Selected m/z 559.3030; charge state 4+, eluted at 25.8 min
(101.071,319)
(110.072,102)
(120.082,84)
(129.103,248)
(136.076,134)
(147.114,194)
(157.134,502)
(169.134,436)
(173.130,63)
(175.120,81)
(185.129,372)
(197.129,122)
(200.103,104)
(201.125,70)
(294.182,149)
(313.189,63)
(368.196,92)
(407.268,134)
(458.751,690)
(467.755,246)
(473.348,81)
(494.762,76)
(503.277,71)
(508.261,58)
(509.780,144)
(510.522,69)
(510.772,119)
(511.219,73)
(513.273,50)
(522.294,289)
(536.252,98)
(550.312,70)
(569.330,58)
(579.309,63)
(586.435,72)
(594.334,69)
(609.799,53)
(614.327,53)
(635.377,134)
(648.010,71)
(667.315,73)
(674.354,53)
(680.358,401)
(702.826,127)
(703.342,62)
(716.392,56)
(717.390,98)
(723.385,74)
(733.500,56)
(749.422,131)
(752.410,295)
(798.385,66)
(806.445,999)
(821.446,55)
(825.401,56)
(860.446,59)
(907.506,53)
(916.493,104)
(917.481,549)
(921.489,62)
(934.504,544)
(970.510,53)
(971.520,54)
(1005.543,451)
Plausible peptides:
- RFTTYEKYEDAPFLVVKK (confidence 0.90)
Precursor mass error: +2.1 ppm; Explained intensity: 13%; Bonds covered: 8 of 17; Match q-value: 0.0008; Source protein: Transcriptional repressor NrdR (nrdR, A0A8S0WEE0); Residues: 37-54; Neutral mass: 2233.183 Da; Order not fixed by the main ion series: R1-E6, K7-E9, V15-K17
Fragment ions: 147.114 -> y1, 473.348 -> y4, 586.435 -> y5, 733.500 -> y6, 798.385 -> b6, 609.799 -> b9++, 667.315 -> b10++, 702.826 -> b11++, 129.103 -> y1-H2O, 407.268 -> y7-NH3++, 120.082 -> imm F, 136.076 -> imm Y
Probably mixed in: LAQGNIDLFK, charge 2, m/z 559.82; its peaks: 185.129 -> b2, 294.182 -> y2, 313.189 -> b3, 522.294 -> y4, 635.377 -> y5, 749.422 -> y6, 806.445 -> y7, 934.504 -> y8, 1005.543 -> y9

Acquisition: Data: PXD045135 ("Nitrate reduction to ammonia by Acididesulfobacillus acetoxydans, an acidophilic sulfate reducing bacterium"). Derived from Acididesulfobacillus acetoxydans. Recorded for this sample: strain: DSM 29876; material: cells; medium: anoxic basal medium with glycerol and yeast extract; time: mid-exponential phase; treatment: sulfate as electron acceptor (20 mM sulfate). The proteins underwent trypsin digestion. Spectra were acquired by HCD fragmentation; the instrument was Orbitrap Exploris 480.